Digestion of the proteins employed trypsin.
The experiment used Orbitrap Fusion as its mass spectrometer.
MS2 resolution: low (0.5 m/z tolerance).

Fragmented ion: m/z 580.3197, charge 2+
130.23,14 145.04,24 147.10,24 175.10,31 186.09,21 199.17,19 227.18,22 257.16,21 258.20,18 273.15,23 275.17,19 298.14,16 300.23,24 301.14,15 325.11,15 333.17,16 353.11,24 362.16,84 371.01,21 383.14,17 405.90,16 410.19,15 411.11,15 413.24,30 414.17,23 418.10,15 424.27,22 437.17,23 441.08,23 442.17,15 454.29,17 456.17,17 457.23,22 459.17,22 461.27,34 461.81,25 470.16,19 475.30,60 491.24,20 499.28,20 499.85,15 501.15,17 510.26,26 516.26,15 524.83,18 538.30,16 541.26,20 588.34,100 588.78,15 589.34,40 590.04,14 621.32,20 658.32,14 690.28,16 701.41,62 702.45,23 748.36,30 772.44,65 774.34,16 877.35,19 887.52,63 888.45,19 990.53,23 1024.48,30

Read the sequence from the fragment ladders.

Precursor m/z = 580.3197, charge = 2+, neutral mass = 1158.625 Da.

y series, C-terminal residue first, counted from water plus a proton (19.018):
y1 147.10: +128.08 = K/Q
y2 275.17: +128.07 = K/Q
y3 362.16: +86.99 = S
y4 475.30: +113.14 = L/I
y5 588.34: +113.04 = L/I
y6 701.41: +113.07 = L/I
y7 772.44: +71.03 = A
y8 887.52: +115.08 = D
What is left from the last y ion to MH+: 272.11 = an unread stretch

The b ions, taken from the N-terminus, build up from a proton (1.007):
b2 145.04: +144.03 = a gap that could be G + S
b3 273.15: +128.11 = K/Q
b 459.17: +186.02 = a gap that could be W, or A + D, or E + G, or S + V

Combined: <gap 144.03>(K/Q)DALLLS(K/Q)(K/Q). These steps give only the mass of each gap. L stands for leucine or isoleucine, which have the same mass.

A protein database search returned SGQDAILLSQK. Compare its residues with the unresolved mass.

144.03 Da is SG, whose residues add up to 144.053.
Total: 1158.624 Da calculated, 1158.625 Da from the precursor.

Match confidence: 0.99
What each peak is: {"145.04": "b2+", "147.10": "y1+", "257.16": "y2-H2O+", "273.15": "b3+", "275.17": "y2+", "362.16": "y3+", "371.01": "b4-NH3+", "441.08": "b5-H2O+", "457.23": "y4-H2O+", "459.17": "b5+", "475.30": "y4+", "588.34": "y5+", "701.41": "y6+", "702.45": "y6+ isotope", "772.44": "y7+", "887.52": "y8+", "888.45": "y8+ isotope"}